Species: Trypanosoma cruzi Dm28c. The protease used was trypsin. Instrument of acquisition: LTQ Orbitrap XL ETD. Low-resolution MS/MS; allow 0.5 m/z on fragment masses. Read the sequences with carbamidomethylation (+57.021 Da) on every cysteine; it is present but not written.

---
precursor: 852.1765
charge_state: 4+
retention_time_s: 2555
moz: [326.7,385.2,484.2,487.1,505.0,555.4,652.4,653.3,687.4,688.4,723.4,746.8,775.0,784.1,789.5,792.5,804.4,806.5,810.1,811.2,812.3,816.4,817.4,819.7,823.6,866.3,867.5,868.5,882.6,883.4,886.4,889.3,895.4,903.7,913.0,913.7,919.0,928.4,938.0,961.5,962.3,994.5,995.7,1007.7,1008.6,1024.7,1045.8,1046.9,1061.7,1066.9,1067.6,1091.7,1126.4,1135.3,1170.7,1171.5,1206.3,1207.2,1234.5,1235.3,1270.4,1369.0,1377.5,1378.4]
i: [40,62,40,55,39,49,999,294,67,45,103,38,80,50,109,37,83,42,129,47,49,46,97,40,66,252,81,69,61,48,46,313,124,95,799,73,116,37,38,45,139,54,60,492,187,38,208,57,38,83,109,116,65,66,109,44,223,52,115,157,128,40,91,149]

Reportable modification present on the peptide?
Yes, record acetylation on the N-terminus and oxidation on M1.

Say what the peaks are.
326.7 (y6 2+); 385.2 (y3); 484.2 (y4); 487.1 (b4-H2O); 505.0 (b4); 555.4 (y5); 652.4 (y6); 653.3 (y6 M+1); 687.4 (b6-H2O); 723.4 (y7); 775.0 (y17 2+); 792.5 (y8-H2O); 804.4 (b21 3+); 816.4 (b7-NH3); 866.3 (b24 3+); 889.3 (b25-H2O 3+); 903.7 (y19 2+); 919.0 (b26 3+); 961.5 (b8); 995.7 (y11); 1007.7 (b16 2+); 1045.8 (b30 3+); 1091.7 (b18 2+); 1170.7 (b20 2+); 1206.3 (b21 2+); 1234.5 (b22 2+); 1270.4 (b23 2+); 1377.5 (b26 2+)

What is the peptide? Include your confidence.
{"[+42.0106]-M[+15.9949]ESVTVQQPEREQQERPASAAGAGSAPAVIPR": 0.99}

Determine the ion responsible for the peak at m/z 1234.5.
m/z 1234.5 is due to b22 2+, that is, the first 22 residues (MESVTVQQPEREQQERPASAAG), charge 2+.